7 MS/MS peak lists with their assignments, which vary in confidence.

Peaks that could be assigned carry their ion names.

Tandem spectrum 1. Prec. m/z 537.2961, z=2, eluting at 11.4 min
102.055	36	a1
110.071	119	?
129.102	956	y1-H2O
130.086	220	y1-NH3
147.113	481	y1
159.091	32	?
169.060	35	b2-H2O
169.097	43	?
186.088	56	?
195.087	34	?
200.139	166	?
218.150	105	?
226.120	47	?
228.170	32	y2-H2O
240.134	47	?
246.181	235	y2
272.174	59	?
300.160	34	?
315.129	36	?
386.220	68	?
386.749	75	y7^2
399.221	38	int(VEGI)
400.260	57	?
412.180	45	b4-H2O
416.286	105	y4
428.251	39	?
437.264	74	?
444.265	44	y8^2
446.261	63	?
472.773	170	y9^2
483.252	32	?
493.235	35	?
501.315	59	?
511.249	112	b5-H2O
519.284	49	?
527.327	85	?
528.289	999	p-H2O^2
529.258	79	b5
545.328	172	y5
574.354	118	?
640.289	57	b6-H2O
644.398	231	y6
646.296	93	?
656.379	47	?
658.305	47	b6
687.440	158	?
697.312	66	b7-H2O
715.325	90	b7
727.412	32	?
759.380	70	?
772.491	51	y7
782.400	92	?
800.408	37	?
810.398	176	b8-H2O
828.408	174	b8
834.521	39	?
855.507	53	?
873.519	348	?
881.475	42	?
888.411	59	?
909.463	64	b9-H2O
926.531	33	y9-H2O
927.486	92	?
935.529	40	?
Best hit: EGDKVEGIVK (prob. 0.50) / EGDKVEGLVK (prob. 0.50)
These differ only by I and L, which have the same mass.
Probable co-eluting peptide: AKWIKVEAK/2 at m/z 536.83, with b2 200.139, y2 218.150, b3 386.220, y4 446.261, y5 574.354, y6 687.440, b7 855.507, y7 873.519

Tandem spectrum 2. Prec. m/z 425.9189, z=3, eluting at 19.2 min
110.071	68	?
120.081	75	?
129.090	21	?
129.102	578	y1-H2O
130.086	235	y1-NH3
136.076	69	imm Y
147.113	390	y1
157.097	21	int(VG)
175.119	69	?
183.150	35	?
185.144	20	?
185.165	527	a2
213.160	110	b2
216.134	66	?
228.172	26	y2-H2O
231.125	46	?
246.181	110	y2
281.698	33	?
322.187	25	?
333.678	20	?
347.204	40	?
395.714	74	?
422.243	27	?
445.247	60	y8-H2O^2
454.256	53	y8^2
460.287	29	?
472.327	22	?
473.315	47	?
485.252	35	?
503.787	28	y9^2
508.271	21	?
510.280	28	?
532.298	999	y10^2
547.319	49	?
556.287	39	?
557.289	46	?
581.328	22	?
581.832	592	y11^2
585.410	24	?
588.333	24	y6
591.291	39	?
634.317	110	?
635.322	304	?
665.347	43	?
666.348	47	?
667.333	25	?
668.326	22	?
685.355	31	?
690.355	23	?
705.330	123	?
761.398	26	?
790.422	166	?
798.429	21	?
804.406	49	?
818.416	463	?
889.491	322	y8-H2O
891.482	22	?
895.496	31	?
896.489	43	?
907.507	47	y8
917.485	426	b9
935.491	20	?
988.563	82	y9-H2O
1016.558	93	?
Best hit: IVGVYRDGGLVK (prob. 0.99)

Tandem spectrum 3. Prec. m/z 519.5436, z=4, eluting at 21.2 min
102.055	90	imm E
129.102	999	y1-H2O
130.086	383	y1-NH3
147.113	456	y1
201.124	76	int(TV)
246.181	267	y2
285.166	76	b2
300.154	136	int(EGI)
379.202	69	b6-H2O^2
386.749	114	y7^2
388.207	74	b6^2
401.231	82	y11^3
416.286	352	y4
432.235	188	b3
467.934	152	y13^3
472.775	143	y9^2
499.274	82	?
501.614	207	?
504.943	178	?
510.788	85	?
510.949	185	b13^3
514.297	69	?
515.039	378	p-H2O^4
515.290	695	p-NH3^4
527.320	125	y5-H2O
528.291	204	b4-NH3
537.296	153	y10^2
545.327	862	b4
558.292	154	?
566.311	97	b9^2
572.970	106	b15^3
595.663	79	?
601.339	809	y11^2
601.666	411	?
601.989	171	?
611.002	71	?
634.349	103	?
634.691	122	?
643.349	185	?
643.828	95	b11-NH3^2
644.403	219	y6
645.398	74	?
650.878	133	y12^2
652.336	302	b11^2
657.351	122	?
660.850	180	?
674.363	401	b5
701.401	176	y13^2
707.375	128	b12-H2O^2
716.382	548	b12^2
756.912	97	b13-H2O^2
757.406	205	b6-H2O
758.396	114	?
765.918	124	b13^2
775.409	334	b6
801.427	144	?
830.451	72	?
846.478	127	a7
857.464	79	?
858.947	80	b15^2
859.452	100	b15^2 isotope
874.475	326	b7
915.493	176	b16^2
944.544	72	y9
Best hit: QRFLETVKEGDKVEGIVK (prob. 0.50) / QRFLETVKEGDKVEGLVK (prob. 0.50)
These differ only by I and L, which have the same mass.

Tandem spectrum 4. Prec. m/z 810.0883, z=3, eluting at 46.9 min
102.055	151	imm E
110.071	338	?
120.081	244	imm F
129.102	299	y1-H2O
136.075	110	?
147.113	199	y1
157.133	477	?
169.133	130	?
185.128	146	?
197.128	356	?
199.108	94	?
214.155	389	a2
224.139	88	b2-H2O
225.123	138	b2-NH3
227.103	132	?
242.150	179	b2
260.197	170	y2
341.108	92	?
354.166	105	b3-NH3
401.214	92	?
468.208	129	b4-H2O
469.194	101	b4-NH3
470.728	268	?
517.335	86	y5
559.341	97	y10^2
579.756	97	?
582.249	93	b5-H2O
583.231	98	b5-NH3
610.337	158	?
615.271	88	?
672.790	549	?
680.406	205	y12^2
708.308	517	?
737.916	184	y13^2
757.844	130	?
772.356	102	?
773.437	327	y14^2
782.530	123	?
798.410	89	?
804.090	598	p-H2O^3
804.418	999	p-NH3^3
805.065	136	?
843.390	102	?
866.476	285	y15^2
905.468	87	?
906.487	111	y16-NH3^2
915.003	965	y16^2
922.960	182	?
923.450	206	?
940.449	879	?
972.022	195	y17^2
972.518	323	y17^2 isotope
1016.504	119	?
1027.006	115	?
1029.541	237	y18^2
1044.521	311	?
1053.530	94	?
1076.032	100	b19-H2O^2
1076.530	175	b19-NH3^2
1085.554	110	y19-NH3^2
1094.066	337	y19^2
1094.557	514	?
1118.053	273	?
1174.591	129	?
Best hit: QLEDNPWADIESRFPIGTVIK (prob. 0.99)
Probable co-eluting peptide: ALPEETIRACEEADAVLFGSVGGPKWEHLPANEQPER/5 at m/z 810.00, with b2 185.128, y3 401.214, y6 772.356, y8 940.449, y9 1053.530

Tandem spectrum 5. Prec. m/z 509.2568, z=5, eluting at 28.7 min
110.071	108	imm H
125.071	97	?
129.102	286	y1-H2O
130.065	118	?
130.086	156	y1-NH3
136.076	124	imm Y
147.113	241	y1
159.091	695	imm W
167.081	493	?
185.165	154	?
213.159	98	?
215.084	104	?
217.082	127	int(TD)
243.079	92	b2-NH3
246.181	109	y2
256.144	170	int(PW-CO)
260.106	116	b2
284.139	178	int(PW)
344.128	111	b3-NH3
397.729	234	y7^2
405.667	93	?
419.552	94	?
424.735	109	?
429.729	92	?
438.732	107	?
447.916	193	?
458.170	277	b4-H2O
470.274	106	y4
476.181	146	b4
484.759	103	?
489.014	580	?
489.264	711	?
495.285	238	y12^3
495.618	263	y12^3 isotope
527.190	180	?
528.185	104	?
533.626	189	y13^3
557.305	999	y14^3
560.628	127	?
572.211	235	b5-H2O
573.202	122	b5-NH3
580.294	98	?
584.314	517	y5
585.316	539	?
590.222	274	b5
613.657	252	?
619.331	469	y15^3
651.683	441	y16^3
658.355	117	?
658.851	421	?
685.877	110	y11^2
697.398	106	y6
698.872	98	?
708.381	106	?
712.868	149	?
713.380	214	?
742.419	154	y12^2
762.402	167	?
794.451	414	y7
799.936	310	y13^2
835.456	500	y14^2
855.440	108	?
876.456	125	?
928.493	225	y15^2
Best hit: QMTDNPWADIERKYPINSHVK (prob. 0.99)

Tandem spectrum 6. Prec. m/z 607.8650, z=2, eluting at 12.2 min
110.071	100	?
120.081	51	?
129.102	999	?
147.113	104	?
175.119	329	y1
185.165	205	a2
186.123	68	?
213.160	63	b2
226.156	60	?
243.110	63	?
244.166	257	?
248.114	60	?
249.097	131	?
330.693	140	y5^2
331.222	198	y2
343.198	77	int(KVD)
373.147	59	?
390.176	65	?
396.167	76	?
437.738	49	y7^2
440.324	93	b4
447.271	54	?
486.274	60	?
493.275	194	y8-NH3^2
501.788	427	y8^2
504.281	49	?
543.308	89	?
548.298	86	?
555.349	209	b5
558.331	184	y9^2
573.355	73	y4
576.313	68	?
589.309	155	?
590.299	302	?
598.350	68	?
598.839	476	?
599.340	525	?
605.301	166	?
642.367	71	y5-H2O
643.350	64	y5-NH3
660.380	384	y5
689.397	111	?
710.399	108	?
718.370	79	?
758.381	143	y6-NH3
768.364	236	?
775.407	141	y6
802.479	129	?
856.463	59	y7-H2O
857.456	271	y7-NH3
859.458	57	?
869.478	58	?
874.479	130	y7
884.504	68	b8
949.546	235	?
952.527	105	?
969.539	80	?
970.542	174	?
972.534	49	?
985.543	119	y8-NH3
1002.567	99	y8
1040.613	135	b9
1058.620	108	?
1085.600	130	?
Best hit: VIKVDSIERR (prob. 0.99)

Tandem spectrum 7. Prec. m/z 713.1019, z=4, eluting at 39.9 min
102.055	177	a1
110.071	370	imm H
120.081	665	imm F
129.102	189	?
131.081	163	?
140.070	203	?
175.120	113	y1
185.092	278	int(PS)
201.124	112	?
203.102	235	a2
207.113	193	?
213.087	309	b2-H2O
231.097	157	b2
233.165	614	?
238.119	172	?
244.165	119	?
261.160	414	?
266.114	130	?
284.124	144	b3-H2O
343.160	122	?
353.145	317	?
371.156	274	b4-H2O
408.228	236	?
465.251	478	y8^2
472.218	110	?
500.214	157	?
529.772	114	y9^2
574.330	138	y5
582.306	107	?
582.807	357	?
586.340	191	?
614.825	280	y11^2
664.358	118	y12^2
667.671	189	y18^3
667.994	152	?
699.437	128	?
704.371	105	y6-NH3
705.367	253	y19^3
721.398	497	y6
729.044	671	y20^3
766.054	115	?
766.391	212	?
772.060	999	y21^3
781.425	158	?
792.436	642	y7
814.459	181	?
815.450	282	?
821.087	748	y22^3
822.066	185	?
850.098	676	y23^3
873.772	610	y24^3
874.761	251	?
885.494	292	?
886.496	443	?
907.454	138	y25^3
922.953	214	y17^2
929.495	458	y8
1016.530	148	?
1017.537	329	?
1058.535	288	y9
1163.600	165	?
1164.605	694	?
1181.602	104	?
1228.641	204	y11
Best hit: ETASFEALRPSSDMVGLEHAFNLATR (prob. 0.99)
Probable co-eluting peptide: FIFMADIWRPK/2 at m/z 712.38, with y2 244.165, b2 261.160, b3 408.228, y6 814.459, y7 885.494, y8 1016.530, y9 1163.600

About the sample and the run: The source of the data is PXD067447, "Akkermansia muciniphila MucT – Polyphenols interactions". Biological source: Akkermansia muciniphila ATCC BAA-835. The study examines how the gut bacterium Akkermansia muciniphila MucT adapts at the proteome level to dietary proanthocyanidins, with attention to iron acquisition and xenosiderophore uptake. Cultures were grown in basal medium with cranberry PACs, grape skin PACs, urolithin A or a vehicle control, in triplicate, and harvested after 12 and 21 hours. The sample: strain: MucT (ATCC BAA-835); material: cells; medium: basal medium; treatment: vehicle control; time: 21 h. Proteins were proteolysed with trypsin. Spectra from Orbitrap Exploris 480, fragmentation method HCD.